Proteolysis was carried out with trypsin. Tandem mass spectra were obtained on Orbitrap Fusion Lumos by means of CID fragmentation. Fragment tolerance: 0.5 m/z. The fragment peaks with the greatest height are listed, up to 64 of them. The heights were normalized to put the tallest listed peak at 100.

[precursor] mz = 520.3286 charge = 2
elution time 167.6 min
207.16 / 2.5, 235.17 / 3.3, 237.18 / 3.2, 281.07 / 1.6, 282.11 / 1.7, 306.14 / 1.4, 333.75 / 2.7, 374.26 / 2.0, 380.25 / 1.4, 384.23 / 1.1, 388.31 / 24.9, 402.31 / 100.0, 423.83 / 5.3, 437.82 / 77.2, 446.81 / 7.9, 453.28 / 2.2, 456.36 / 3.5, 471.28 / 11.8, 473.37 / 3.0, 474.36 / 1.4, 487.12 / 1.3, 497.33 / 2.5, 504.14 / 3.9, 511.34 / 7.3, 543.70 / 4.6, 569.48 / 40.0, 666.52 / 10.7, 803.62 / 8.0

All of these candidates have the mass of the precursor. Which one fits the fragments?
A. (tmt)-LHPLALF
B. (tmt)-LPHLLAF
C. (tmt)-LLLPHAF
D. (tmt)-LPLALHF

C
Matched b and y ions: 1 for A, 4 for B, 9 for C and 2 for D.

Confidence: 99%
Annotated peaks: 237.18 [y2] | 374.26 [y3] | 402.31 [b5^2] | 437.82 [b6^2] | 453.28 [y4-18] | 456.36 [b2] | 471.28 [y4] | 511.34 [parent-18^2] | 569.48 [b3] | 666.52 [b4] | 803.62 [b5]